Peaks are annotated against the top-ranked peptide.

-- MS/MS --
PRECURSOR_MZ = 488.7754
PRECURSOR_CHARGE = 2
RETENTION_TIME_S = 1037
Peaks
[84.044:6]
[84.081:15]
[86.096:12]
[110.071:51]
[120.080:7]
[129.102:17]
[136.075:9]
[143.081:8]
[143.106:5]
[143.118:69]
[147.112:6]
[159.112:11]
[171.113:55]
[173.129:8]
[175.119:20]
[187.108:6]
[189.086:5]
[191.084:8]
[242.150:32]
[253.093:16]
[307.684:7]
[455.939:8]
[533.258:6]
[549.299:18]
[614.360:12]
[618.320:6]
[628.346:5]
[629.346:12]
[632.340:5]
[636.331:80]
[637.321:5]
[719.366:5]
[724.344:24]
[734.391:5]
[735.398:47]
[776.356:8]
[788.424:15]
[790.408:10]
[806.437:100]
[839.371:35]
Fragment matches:
* 806.437 = y_8
* 636.331 = y_6
* 143.118 = a_2
* 171.113 = b_2
* 735.398 = y_7
* 242.150 = b_3
* 175.119 = y_1
* 549.299 = y_5
* 788.424 = y_8-H2O
* 159.112 = internal VS-CO
* 187.108 = internal VS
* 618.320 = y_6-H2O
* 189.086 = internal ST
Likeliest peptide: AVAVSSTVSR, secure
Intensity explained: 60%; Backbone bonds with an ion: 5 of 9; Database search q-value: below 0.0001; Source protein: RNA recognition motif 2 protein (TGME49_313910, S8EXT8); Order not shown by the fragments: A1-V2, S6-S9

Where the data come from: This sample is of Toxoplasma gondii ME49 origin. Conditions of this sample: strain: ME49; extract: in-gel tryptic digest. Proteins were subjected to digestion with trypsin. The instrument was Orbitrap Eclipse.